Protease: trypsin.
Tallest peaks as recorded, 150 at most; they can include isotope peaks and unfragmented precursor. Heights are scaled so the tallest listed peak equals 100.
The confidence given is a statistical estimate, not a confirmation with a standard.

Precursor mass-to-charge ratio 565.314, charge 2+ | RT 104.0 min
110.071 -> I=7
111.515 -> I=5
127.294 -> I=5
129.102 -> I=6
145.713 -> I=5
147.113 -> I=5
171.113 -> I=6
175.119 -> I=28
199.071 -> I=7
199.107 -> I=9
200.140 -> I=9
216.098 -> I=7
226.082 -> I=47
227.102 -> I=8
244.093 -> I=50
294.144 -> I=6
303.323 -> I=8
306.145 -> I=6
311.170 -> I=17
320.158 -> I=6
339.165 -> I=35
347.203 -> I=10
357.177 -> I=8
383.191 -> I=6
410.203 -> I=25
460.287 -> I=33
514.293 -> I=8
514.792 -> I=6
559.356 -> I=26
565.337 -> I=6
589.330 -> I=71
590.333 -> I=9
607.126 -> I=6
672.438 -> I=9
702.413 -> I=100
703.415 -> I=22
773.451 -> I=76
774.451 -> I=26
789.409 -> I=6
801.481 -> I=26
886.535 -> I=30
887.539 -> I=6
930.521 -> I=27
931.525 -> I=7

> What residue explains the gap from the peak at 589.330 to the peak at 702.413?
The spacing of 113.083 matches leucine or isoleucine (L/I), whose residue mass is 113.084.

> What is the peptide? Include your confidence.
ENLALELTAR
Conf.: secure

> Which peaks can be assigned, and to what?
175.12 -> y1, 216.10 -> a2, 226.08 -> b2-H2O, 244.09 -> b2, 339.17 -> b3-H2O, 347.20 -> y3, 357.18 -> b3, 410.20 -> b4-H2O, 460.29 -> y4, 589.33 -> y5, 590.33 -> y5+i, 702.41 -> y6, 703.42 -> y6+i, 773.45 -> y7, 774.45 -> y7+i, 886.54 -> y8, 887.54 -> y8+i

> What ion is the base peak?
m/z 702.413 is labelled y6, which refers to the last 6 residues (LELTAR), charge 1+.

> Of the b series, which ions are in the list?
b2 and b3.

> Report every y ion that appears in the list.
y1, y3, y4, y5, y6, y7 and y8.

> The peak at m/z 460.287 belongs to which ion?
The peak at m/z 460.287 belongs to y4, i.e. the last 4 residues (LTAR), charge 1+.